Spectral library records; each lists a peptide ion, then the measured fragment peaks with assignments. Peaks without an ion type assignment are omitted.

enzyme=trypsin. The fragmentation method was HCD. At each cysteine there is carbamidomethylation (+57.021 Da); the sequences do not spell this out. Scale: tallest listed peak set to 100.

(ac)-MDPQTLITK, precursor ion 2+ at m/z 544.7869
400.75:100 y_7++
174.06:65 b_1+
800.49:55 y_7+
147.11:54 y_1+
248.16:52 y_2+
146.06:52 a_1+
129.10:42 y_1-H2O+
575.37:41 y_5+
104.05:30 M immonium
703.43:28 y_6+
440.25:25 internal PQTL
130.09:22 y_1-NH3+
226.12:22 internal PQ
392.23:22 y_7-NH3++
229.16:16 y_4-NH3++
101.07:16 Q immonium
ID confidence: near certain

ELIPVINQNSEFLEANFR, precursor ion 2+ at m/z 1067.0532
243.13:100 b_2+
1468.65:93 y_12+
197.13:76 internal PV
889.45:74 y_15++
169.13:64 internal PV-CO
215.14:56 a_2+
1777.86:53 y_15+
310.21:42 internal IPV
1581.74:42 y_13+
880.93:40 y_15-NH3++
1226.56:35 y_10+
507.27:33 y_4+
120.08:28 F immonium
1354.62:26 y_11+
1112.52:25 y_9+
896.46:22 y_7+
749.39:22 y_6+
175.12:22 y_1+
1025.50:21 y_8+
1451.63:21 y_12-NH3+
636.31:18 y_5+
ID confidence: near certain

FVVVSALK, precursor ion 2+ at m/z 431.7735
120.08:100 F immonium
201.12:43 y_4-NH3++
219.15:36 a_2+
616.40:26 y_6+
129.10:21 y_1-H2O+
147.11:13 y_1+
260.20:11 y_2+
247.14:8 b_2+
517.33:8 y_5+
130.09:7 y_1-NH3+
300.19:7 y_6-NH3++
418.27:7 y_4+
357.21:5 internal VVSA
ID confidence: near certain

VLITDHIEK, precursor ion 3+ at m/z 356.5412
185.16:100 a_2+
147.11:51 y_1+
742.37:47 y_6+
213.16:41 b_2+
129.10:39 y_1-H2O+
130.09:27 y_1-NH3+
110.07:23 H immonium
354.14:19 internal TDH
526.30:15 y_4+
ID confidence: near certain